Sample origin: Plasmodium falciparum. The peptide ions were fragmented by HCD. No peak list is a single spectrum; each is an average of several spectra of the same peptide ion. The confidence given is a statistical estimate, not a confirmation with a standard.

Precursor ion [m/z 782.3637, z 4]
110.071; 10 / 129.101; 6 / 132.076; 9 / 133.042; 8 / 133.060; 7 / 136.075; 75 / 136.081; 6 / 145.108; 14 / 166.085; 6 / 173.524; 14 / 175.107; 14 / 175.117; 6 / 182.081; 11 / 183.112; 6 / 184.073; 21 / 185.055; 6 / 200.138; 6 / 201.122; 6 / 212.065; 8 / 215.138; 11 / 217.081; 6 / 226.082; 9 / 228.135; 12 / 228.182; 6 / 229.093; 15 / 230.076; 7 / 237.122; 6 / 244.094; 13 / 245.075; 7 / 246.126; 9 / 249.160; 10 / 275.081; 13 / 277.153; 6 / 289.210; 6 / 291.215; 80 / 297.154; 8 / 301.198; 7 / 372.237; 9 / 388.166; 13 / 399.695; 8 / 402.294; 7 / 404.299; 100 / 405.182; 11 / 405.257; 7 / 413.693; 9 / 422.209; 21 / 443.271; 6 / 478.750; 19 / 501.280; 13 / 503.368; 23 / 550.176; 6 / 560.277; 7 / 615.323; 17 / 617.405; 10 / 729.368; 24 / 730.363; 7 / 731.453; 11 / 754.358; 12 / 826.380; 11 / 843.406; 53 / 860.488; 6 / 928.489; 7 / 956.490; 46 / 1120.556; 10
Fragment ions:
m/z 291.215: y1
m/z 404.299: y2
m/z 503.368: y3
m/z 617.405: y4
m/z 731.453: y5
m/z 860.488: y6
m/z 372.237: b2
m/z 501.280: b3
m/z 615.323: b4
m/z 729.368: b5
m/z 843.406: b6
m/z 956.490: b7
m/z 826.380: b6-17
m/z 928.489: a7
m/z 200.138: int NL-28
m/z 217.081: int DE-28
m/z 226.082: int NE-18
m/z 228.135: int NL
m/z 229.093: int NN
m/z 244.094: int NE
m/z 245.075: int DE
m/z 249.160: int LY-28
m/z 275.081: int NC[Carbamidomethyl]
m/z 277.153: int LY
m/z 388.166: int LNC[Carbamidomethyl]
m/z 133.042: C(cam) immonium
m/z 136.075: Y immonium
m/z 145.108: whole tag
m/z 730.363: b5 13C
Proposed peptides:
1. [iTRAQ4plex]-LNENNNLYLNC[Carbamidomethyl]LS[Phospho]DSYDENNVIK[iTRAQ4plex] (prob. 45%)
2. [iTRAQ4plex]-LNENNNLYLNC[Carbamidomethyl]LSDS[Phospho]YDENNVIK[iTRAQ4plex] (prob. 40%)
3. [iTRAQ4plex]-LNENNNLYLNC[Carbamidomethyl]LSDSY[Phospho]DENNVIK[iTRAQ4plex] (prob. 10%)